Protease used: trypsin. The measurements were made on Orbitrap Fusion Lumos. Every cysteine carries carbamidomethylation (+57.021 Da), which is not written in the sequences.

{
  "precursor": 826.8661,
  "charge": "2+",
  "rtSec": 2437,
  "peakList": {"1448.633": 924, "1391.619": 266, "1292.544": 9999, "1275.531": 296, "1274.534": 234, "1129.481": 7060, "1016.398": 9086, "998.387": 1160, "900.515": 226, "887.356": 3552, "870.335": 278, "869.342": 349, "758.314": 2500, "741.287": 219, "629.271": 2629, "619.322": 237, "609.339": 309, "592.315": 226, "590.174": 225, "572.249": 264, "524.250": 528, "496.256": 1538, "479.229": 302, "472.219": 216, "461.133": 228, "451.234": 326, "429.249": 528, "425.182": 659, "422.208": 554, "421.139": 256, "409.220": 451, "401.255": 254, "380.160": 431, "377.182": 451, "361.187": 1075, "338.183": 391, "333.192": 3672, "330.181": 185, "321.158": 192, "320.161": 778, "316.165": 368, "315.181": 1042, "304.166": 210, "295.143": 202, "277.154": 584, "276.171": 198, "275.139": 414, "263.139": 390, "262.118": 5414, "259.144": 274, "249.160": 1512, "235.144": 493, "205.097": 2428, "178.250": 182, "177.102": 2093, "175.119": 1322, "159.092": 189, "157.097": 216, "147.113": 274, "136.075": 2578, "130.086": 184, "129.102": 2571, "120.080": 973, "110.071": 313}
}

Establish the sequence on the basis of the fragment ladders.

In neutral form, the 2+ precursor at m/z 826.8661 has a mass of 1651.718 Da.

y fragments, read from the C-terminus, starting with one water and one proton (19.018):
y1 175.119: +156.101 = R
y2 338.183: +163.064 = Y
y3 409.220: +71.037 = A
y4 572.249: +163.029 = M(+31.99)
y5 629.271: +57.022 = G
y6 758.314: +129.043 = E
y7 887.356: +129.042 = E
y8 1016.398: +129.042 = E
y9 1129.481: +113.083 = L/I
y10 1292.544: +163.063 = Y
y11 1391.619: +99.075 = V
y12 1448.633: +57.014 = G
Whole peptide (MH+) minus the last y ion: 204.09 = possibly F + G (order not shown)

b fragments, read from the N-terminus, starting with one proton (1.007):
b2 205.097: +204.090 = possibly F + G (order not shown)
b3 262.118: +57.021 = G
b4 361.187: +99.069 = V
b5 524.250: +163.063 = Y

The steps fix {204.090}GVYLEEEGM[Dioxidation]AYR, where a mass stands for residues that they leave open. Leu and Ile weigh the same, so both are written L.

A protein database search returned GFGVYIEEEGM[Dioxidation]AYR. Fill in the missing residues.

GF weighs 204.090, for the gap of 204.090.
Its calculated mass is 1651.719 Da, and the precursor gives 1651.718.

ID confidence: 90%
What each peak is:
1292.544	y10
1016.398	y8
1129.481	y9
262.118	b3
333.192	a4
887.356	y7
629.271	y5
136.075	immonium Y
129.102	int. GV-CO
758.314	y6
205.097	b2
177.102	a2
496.256	a5
249.160	int. YI-CO
175.119	y1
998.387	y8-H2O
361.187	b4
120.080	immonium F
1448.633	y12
320.161	int. GVY
277.154	int. YI
524.250	b5
235.144	int. VY-CO
409.220	y3
338.183	y2
263.139	int. VY
869.342	y7-H2O
1275.531	y10-H2O isotope
870.335	y7-NH3
1391.619	y11
572.249	y4
421.139	int. EGM[Dioxidation]A
619.322	b6-H2O
1274.534	y10-H2O
741.287	y6-NH3
157.097	int. GV
304.166	int. FGV
321.158	y2-NH3